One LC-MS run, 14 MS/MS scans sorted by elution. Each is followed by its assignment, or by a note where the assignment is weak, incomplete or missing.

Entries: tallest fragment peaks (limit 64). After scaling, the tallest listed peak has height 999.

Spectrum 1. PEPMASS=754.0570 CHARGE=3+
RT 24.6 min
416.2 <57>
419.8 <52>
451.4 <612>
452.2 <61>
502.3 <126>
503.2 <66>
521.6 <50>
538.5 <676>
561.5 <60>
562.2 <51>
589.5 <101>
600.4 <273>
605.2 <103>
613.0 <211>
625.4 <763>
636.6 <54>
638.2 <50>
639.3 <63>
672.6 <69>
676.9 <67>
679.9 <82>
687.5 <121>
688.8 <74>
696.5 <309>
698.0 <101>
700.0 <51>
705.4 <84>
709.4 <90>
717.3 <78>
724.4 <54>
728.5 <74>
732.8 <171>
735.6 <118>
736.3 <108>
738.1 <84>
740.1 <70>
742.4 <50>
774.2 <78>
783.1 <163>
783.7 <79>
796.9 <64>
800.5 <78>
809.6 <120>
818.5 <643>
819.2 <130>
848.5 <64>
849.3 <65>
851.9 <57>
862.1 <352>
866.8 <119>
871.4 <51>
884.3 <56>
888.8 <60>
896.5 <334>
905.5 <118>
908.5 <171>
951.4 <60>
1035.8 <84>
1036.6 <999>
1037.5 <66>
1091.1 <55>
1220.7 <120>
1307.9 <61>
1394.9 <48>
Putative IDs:
- (tmtpro)-TN(deam)GDSQQPSSSGLASSK(tmtpro), 0.65
- (tmtpro)-TNGDSQ(deam)QPSSSGLASSK(tmtpro), 0.20
Localization is not certain.
Explained peaks for the first candidate:
y1: 451.4
y2: 538.5
y3: 625.4
y4: 696.5
y5: 809.6
y6: 866.8
y10^2+: 613.0
y11^2+: 676.9
b6: 908.5
b7: 1036.6
b9: 1220.7
b11^2+: 698.0
b13^2+: 783.1
b14^2+: 818.5
b15^2+: 862.1
b16^2+: 905.5
b3-17: 561.5
b16-18^2+: 896.5
b7 M+1: 1037.5

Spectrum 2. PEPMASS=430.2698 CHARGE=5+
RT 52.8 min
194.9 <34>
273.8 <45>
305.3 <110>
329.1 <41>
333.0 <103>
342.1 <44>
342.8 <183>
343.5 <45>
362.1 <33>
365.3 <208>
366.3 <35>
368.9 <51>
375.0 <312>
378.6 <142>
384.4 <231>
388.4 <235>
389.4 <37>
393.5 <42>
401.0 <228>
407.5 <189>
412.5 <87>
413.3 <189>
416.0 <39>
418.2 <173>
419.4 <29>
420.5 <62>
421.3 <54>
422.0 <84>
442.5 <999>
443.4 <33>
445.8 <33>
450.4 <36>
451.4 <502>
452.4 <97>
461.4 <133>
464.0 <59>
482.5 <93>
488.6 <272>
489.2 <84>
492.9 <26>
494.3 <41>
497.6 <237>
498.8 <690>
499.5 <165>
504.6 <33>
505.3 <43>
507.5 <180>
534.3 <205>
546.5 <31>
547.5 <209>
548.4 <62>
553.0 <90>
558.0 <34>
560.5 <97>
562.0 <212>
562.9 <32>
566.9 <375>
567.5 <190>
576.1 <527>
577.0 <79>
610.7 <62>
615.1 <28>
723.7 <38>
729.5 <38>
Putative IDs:
- (tmtpro)-LEHEISHLK(tmtpro)K(tmtpro) as its M+1 isotope, 0.99
Modified residues: a TMTpro tag on the N-terminus, a TMTpro tag on K9 and a TMTpro tag on K10
Explained peaks:
y1: 451.4
y2^2+: 442.5
y7^3+: 488.6
y8^3+: 534.3
b1: 418.2
b2: 547.5
b3^2+: 342.8
b4^2+: 407.5
b6^2+: 507.5
b7^2+: 576.1
y1 M+1: 452.4
b2 M+1: 548.4

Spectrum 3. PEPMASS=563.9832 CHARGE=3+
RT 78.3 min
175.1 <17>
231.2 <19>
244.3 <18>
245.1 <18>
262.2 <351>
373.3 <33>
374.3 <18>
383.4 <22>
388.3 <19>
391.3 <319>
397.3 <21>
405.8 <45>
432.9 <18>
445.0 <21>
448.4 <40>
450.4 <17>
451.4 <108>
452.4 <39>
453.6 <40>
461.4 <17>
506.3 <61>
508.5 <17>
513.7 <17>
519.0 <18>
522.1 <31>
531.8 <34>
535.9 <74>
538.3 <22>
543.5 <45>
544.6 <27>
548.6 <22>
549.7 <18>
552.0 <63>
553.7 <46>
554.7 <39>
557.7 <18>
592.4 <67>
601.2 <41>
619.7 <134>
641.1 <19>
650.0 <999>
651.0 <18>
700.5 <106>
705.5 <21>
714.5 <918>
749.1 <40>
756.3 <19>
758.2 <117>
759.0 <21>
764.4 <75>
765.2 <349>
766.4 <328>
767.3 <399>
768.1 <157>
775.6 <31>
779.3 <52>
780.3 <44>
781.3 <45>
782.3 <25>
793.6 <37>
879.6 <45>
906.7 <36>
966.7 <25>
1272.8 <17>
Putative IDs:
- (tmtpro)-RVYSLFLDESR as its M+1 isotope, 0.99
Modified residues: a TMTpro tag on the N-terminus
Explained peaks:
y2: 262.2
y3: 391.3
y4: 506.3
y7: 879.6
y8: 966.7
b1: 461.4
b4^2+: 405.8
b6^2+: 535.9
b7^2+: 592.4
b8^2+: 650.0
b9^2+: 714.5
b10^2+: 758.2
y3-18: 373.3
b2-17: 543.5
b4-17: 793.6
b5-17: 906.7
b10-18^2+: 749.1

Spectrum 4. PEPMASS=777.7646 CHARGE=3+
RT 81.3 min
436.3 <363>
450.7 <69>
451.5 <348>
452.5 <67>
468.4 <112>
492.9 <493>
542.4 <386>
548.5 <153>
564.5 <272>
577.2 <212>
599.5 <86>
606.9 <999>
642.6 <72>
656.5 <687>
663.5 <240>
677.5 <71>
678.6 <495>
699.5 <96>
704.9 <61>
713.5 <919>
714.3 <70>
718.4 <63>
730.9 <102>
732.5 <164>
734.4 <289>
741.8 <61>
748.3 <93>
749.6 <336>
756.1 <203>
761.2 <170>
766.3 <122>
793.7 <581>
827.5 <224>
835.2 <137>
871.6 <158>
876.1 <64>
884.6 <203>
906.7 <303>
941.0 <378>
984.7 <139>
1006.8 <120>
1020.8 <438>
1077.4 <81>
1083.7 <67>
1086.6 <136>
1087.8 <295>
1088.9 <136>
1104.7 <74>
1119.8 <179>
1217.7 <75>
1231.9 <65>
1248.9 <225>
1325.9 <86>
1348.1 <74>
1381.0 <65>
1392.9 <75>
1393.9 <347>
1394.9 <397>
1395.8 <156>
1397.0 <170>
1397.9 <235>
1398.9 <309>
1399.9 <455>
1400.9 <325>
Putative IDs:
- (tmtpro)-ENDAHLVEVNLN(deam)NIK(tmtpro), 0.98
Modified residues: a TMTpro tag on the N-terminus, deamidation on N12 and a TMTpro tag on K15
Precursor error: -0.3 ppm
Explained peaks:
y1: 451.5
y2: 564.5
y3: 678.6
y4: 793.7
y5: 906.7
y6: 1020.8
y7: 1119.8
y8: 1248.9
y10^2+: 730.9
y12^2+: 835.2
b2: 548.5
b3: 663.5
b4: 734.4
b5: 871.6
b5^2+: 436.3
b6: 984.7
b6^2+: 492.9
b7: 1083.7
b7^2+: 542.4
b8^2+: 606.9
b9^2+: 656.5
b10^2+: 713.5
b12^2+: 827.5
b13^2+: 884.6
b14^2+: 941.0
b11-18^2+: 761.2
y1 M+1: 452.5

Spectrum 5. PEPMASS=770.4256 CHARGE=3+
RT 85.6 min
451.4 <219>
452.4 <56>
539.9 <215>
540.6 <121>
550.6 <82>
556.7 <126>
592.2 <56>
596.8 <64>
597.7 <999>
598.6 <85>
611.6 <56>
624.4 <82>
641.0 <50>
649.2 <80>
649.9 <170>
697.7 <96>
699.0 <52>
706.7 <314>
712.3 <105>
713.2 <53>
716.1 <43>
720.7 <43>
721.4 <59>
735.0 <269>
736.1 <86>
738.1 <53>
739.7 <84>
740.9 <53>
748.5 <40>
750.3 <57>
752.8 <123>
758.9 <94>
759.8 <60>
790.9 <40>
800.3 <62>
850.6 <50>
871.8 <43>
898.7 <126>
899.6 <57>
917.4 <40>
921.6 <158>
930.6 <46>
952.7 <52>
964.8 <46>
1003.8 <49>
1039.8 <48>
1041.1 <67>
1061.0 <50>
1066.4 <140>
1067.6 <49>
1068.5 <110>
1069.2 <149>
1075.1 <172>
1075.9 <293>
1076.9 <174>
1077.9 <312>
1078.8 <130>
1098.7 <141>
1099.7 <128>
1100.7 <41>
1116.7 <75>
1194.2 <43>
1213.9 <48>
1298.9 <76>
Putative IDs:
- (tmtpro)-K(tmtpro)ILDDW(diox)GETC(cam)K(tmtpro), 0.90
Modified residues: a TMTpro tag on the N-terminus, a TMTpro tag on K1, dioxidation on W6, carbamidomethylation on C10 and a TMTpro tag on K11
Precursor error: -0.2 ppm
Explained peaks:
y1: 451.4
y2: 611.6
y3: 712.3
y5: 898.7
y6: 1116.7
b2: 850.6
b4^2+: 539.9
b5^2+: 597.7
b6^2+: 706.7
b7^2+: 735.0
b6-18^2+: 697.7
y1 M+1: 452.4
y3 M+1: 713.2
y5 M+1: 899.6

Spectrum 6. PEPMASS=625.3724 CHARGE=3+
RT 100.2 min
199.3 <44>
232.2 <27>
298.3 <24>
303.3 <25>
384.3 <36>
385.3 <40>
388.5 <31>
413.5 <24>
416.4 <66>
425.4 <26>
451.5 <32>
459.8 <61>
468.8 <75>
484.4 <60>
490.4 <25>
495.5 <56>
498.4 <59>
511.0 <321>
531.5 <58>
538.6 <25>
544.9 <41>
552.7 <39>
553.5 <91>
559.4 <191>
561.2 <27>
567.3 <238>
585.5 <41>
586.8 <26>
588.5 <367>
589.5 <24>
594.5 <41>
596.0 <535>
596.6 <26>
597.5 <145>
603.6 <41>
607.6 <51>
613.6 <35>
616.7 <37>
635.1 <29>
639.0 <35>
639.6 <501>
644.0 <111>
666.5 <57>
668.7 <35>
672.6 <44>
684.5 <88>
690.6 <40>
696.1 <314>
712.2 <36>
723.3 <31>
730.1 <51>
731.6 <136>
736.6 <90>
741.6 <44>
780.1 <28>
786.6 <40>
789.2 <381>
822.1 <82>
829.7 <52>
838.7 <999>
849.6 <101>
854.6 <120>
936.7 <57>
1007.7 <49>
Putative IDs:
- VVVDALSGLK(tmtpro)GDLAGR, 0.99
Modified residues: a TMTpro tag on K10
Precursor error: -0.2 ppm
Explained peaks:
y2: 232.2
y3: 303.3
y4: 416.4
y5: 531.5
y6: 588.5
y7^2+: 511.0
y8^2+: 567.3
y9^2+: 596.0
y10^2+: 639.6
y11^2+: 696.1
y12^2+: 731.6
y13^2+: 789.2
y14^2+: 838.7
b2: 199.3
b3: 298.3
b4: 413.5
b5: 484.4
b6: 597.5
b7: 684.5
b8: 741.6
b9: 854.6
b10^2+: 644.0
b11^2+: 672.6
b12^2+: 730.1
b13^2+: 786.6
b14^2+: 822.1
y14-18^3+: 553.5
b7-18: 666.5
y6 M+1: 589.5

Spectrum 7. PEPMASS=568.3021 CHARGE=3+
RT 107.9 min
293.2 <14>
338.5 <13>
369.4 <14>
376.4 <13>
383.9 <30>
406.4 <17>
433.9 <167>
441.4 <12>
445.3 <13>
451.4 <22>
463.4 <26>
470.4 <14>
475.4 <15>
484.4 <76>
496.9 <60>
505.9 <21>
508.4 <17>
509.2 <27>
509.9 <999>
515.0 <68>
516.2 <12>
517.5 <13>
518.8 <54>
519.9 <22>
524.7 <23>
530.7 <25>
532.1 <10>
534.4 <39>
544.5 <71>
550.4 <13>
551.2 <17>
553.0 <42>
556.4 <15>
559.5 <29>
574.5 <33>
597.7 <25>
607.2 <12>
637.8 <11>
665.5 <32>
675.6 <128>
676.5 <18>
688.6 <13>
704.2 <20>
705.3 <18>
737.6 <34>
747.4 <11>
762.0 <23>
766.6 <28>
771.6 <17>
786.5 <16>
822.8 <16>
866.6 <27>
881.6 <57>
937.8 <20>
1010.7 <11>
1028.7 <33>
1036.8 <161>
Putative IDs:
- (tmtpro)-ASVLFDTMQHHL, 0.99
Modified residues: a TMTpro tag on the N-terminus
Precursor error: +0.7 ppm
Termini: one end was not made by the enzyme
Explained peaks:
y4: 534.4
y5: 665.5
y6: 766.6
y6^2+: 383.9
y7: 881.6
y8: 1028.7
y8^2+: 515.0
b2: 463.4
b4: 675.6
y8-18^2+: 505.9
b3-18: 544.5
b4 M+1: 676.5

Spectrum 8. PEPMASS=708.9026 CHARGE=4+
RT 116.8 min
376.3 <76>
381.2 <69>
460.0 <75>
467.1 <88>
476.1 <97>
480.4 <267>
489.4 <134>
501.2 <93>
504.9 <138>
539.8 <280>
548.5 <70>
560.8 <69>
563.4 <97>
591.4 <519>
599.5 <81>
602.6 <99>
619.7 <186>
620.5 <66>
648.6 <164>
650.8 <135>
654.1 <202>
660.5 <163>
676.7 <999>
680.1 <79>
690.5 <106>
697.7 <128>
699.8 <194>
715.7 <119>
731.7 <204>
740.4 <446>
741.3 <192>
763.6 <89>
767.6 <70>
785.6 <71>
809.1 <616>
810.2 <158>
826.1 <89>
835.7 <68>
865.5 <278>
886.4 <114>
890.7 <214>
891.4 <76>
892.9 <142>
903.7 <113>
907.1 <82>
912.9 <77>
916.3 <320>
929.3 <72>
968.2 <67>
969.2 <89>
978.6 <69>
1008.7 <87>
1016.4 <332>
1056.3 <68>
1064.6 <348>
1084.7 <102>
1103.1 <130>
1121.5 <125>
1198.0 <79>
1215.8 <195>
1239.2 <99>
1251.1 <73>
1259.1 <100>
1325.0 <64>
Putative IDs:
- (tmtpro)-ASQLPAETLHQITELC(cam)GAK(tmtpro)R as its M+1 isotope, 0.90
Modified residues: a TMTpro tag on the N-terminus, carbamidomethylation on C16 and a TMTpro tag on K19
Explained peaks:
y6: 1008.7
y6^2+: 504.9
y10^2+: 740.4
y11^2+: 809.1
y11^3+: 539.8
y12^2+: 865.5
y13^2+: 916.3
y15^2+: 1016.4
y16^2+: 1064.6
y17^2+: 1121.5
b1: 376.3
b3: 591.4
b9: 1215.8
b15^2+: 969.2
y3-18: 660.5
y13-18^2+: 907.1
b14-18^2+: 903.7
a3: 563.4
b10^2+ or y9^2+: 676.7

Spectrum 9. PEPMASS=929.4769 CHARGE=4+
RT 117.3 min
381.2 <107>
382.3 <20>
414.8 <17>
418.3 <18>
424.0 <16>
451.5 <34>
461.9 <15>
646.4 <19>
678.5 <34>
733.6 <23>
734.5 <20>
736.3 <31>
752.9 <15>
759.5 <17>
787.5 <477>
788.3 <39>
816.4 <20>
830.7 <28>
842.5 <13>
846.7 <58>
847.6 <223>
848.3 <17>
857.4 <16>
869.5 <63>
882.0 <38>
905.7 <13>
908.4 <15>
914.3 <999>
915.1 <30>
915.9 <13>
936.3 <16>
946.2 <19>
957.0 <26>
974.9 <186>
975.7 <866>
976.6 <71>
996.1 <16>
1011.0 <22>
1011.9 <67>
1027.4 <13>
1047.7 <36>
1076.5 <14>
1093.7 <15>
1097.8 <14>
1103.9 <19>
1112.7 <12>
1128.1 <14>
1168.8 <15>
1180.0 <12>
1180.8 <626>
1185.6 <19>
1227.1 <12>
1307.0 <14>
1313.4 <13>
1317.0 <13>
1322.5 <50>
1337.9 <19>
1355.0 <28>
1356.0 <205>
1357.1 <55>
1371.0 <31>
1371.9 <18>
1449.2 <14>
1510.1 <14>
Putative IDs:
- (tmtpro)-LLDSLEPPGEPGPSTNIPEN(deam)DTVDGREEK(tmtpro), 0.75
- (tmtpro)-LLDSLEPPGEPGPSTN(deam)IPENDTVDGREEK(tmtpro), 0.05
Localization is not certain.
Explained peaks for the first candidate:
y1: 451.5
y17^3+: 736.3
y19^2+: 1180.8
y19^3+: 787.5
y20^3+: 830.7
y22^2+: 1322.5
y22^3+: 882.0
y23^2+: 1371.0
y23^3+: 914.3
b4: 733.6
b5: 846.7
b6: 975.7
b10: 1356.0
b10^2+: 678.5
b6 M+1: 976.6
b10 M+1: 1357.1

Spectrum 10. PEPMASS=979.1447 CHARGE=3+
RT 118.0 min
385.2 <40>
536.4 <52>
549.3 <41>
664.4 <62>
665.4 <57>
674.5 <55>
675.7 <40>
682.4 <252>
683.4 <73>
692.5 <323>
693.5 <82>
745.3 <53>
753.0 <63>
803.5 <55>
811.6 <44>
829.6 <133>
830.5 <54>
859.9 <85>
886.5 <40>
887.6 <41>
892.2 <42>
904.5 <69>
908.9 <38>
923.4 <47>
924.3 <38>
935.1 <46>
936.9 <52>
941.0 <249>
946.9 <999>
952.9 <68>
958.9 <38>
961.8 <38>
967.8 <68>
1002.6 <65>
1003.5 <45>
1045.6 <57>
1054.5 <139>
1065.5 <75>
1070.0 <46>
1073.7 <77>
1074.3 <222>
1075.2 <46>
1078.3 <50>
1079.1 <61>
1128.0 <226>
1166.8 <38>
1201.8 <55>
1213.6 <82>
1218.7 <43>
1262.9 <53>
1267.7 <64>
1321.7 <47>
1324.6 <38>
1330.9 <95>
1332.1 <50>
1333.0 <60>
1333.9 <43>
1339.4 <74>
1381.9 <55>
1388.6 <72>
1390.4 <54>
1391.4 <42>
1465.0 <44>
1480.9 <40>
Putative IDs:
- (tmtpro)-SGSSS(ph)PDSEITELK(tmtpro)FPSINHD, 0.75
- (tmtpro)-SGSS(ph)SPDSEITELK(tmtpro)FPSINHD, 0.15
Localization is not certain.
Explained peaks for the first candidate:
y3: 385.2
y6: 682.4
y7: 829.6
y12^2+: 859.9
y14^2+: 967.8
y16^2+: 1073.7
b3: 536.4
b6: 887.6
b7: 1002.6
b9: 1218.7
b14^2+: 1054.5
b15^2+: 1128.0
y6-18: 664.4
y7-18: 811.6
b5-98: 692.5
b7-98: 904.5
p-98^3+: 946.9
y6 M+1: 683.4
b5-98 M+1: 693.5
y7 M+1: 830.5
b7 M+1: 1003.5

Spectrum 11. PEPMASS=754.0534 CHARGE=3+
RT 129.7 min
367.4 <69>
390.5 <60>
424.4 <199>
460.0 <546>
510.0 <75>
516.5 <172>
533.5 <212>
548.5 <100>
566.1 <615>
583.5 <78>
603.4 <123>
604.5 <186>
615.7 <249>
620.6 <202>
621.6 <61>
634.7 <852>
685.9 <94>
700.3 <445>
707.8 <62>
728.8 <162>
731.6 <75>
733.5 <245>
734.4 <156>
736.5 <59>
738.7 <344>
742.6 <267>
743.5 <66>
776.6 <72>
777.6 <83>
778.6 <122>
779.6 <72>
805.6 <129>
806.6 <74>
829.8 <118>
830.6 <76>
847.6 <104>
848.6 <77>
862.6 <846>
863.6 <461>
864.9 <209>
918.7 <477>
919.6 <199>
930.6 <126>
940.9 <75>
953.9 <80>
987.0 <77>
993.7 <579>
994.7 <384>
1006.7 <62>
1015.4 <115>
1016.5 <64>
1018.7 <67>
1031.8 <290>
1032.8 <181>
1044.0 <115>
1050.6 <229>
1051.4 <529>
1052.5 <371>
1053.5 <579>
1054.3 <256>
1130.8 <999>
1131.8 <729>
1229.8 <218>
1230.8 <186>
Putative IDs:
- (tmtpro)-LDAENAIVHMGGQW(diox)LGGR, 0.85
Modified residues: a TMTpro tag on the N-terminus and dioxidation on W14
Precursor error: -0.3 ppm
Explained peaks:
y5: 620.6
y7: 805.6
y8: 862.6
y9: 993.7
y10^2+: 566.1
y11: 1229.8
y11^2+: 615.7
y13^2+: 707.8
y16^2+: 864.9
b2: 533.5
b3: 604.5
b4: 733.5
b5: 847.6
b6: 918.7
b7: 1031.8
b9^2+: 634.7
b10^2+: 700.3
b11^2+: 728.8
b16^2+: 1015.4
b17^2+: 1044.0
y5-17: 603.4
y6-17: 731.6
a1: 390.5
y10 or b8: 1130.8
y5 M+1: 621.6
y7 M+1: 806.6
y8 M+1: 863.6
b6 M+1: 919.6
y9 M+1: 994.7
b7 M+1: 1032.8
y11 M+1: 1230.8

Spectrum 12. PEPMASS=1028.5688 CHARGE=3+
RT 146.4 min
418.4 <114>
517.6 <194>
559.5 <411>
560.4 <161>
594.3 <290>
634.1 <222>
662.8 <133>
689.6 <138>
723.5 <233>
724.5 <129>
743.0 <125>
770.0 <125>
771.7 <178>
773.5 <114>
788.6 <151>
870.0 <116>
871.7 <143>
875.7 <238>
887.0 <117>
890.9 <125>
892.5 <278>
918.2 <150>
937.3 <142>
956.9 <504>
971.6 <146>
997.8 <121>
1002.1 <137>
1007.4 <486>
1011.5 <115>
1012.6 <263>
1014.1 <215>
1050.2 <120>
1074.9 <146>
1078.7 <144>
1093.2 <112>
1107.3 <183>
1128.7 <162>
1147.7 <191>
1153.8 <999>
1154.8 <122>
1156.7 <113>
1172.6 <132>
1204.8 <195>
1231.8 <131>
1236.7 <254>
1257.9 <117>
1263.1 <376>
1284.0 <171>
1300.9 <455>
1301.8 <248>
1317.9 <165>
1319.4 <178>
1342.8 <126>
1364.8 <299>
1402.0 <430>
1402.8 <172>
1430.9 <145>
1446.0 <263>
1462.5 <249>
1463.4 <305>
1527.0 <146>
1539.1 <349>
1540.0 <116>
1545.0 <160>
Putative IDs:
- (tmtpro)-LVTAVSNNTIQVHTFPEGVPDGILTR as its M+1 isotope, 0.99
Modified residues: a TMTpro tag on the N-terminus
Explained peaks:
y5: 559.5
y7: 771.7
y11: 1153.8
y12: 1300.9
y13: 1402.0
y14: 1539.1
y14^2+: 770.0
y24^2+: 1284.0
b1: 418.4
b2: 517.6
b4: 689.6
b5: 788.6
b6: 875.7
b9: 1204.8
b10: 1317.9
b11: 1446.0
b12: 1545.0
b16^2+: 1014.1
b17^2+: 1078.7
b18^2+: 1107.3
b19^2+: 1156.7
b21^2+: 1263.1
b12-18: 1527.0
b15-18^2+: 956.9
y5 M+1: 560.4
y11 M+1: 1154.8
y12 M+1: 1301.8
y13 M+1: 1402.8
y14 M+1: 1540.0

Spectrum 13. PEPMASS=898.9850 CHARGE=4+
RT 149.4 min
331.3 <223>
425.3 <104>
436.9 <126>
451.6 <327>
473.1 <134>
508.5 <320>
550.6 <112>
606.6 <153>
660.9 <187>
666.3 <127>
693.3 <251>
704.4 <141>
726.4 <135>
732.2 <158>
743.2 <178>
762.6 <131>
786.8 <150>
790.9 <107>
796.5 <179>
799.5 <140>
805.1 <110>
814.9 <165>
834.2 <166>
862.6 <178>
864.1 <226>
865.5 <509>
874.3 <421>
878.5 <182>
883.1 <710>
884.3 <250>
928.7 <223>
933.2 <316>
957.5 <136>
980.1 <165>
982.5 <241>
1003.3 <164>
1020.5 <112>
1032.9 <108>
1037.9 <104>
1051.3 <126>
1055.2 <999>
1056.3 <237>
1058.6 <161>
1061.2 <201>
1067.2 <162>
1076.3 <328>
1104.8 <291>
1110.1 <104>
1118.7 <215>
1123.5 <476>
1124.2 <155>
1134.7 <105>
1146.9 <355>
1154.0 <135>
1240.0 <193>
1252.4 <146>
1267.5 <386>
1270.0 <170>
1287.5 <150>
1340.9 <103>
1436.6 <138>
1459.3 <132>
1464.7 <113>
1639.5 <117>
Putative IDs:
- (tmtpro)-LQDAFSSIGQSC(cam)HLDLPQIAVVGGQSAGK(tmtpro) as its M+1 isotope, 0.40
Explained peaks:
y1: 451.6
y2: 508.5
y4: 666.3
b15^2+: 982.5
b5-17: 862.6

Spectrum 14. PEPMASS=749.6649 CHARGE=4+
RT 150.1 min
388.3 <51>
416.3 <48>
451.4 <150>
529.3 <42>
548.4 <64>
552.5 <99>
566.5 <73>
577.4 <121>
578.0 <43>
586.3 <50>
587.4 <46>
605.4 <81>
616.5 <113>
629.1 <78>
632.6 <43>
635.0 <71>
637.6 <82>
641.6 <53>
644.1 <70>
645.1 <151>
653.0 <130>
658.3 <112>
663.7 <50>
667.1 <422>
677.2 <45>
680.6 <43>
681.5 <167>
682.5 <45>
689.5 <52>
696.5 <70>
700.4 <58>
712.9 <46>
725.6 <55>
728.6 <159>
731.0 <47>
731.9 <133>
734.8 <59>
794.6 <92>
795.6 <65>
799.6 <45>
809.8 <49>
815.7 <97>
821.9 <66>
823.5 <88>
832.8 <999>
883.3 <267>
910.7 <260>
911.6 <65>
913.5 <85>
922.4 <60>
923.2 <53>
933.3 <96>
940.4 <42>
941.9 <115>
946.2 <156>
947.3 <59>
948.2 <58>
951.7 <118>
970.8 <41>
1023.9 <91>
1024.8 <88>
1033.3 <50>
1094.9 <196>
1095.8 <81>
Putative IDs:
- (tmtpro)-LTLYDIAHTPGVAADLSHIETK(tmtpro), carrying a sodium ion in place of a proton (+21.982 Da) at an undetermined site, 0.90
Explained peaks:
y1: 451.4
y2: 552.5
y3: 681.5
y4: 794.6
y13^2+: 832.8
y14^2+: 883.3
y15^2+: 951.7
b3: 632.6
b5: 910.7
b6: 1023.9
b7: 1094.9
b8^2+: 616.5
b9^2+: 667.1
b15^2+: 933.3
b17^2+: 1033.3
b20^3+: 815.7
y3 M+1: 682.5
b5 M+1: 911.6
b7 M+1: 1095.8

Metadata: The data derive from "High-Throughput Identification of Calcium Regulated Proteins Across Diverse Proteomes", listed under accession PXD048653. The sample analysed here came from Homo sapiens. Experimental condition: strain: HEK293T; material: cell lysate, soluble fraction after heating; treatment: thermal gradient 42-62 °C (PISA). The peptides result from digestion with trypsin. Fragmentation by CID; spectra measured on Orbitrap Eclipse. MS2 resolution: low (0.5 m/z tolerance).